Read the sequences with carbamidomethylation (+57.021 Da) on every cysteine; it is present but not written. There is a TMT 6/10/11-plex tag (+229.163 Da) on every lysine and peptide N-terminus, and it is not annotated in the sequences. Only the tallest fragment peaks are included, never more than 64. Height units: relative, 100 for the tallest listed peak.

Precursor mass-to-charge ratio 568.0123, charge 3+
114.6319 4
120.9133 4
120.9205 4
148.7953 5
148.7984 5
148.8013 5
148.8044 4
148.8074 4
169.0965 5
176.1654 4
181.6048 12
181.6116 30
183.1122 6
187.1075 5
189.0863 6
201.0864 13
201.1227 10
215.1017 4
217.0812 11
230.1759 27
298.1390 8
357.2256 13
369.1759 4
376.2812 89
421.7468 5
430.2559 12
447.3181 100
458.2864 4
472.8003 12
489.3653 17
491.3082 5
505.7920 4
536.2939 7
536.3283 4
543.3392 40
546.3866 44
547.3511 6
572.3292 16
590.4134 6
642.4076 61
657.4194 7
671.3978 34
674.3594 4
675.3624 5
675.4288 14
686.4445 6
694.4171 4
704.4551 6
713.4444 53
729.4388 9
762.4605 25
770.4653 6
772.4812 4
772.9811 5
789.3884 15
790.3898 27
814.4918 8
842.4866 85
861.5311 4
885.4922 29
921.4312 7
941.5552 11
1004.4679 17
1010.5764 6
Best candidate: VEGGVVDLNTLK, confident, 99%
PTMs: only the fixed ones | Calculated monoisotopic mass: 1701.0078 Da | Intensity explained: 21% | Bond coverage: 9 of 11 | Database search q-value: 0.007 | Source protein: Large ribosomal subunit protein uL15 (rplO, P66072) | Taxon: Escherichia coli | Measured neutral mass: 1701.015 Da
Fragment assignments: y1 at 376.28, b2 at 458.29, y2 at 489.37, b4 at 572.33, y3 at 590.41, b5 at 671.40, y4-18 at 686.44, y4 at 704.46, b6 at 770.47, b7 at 885.49

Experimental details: Source organism: Escherichia coli. The proteins were cleaved with trypsin. Tandem mass spectra were obtained on Orbitrap Fusion by means of HCD fragmentation.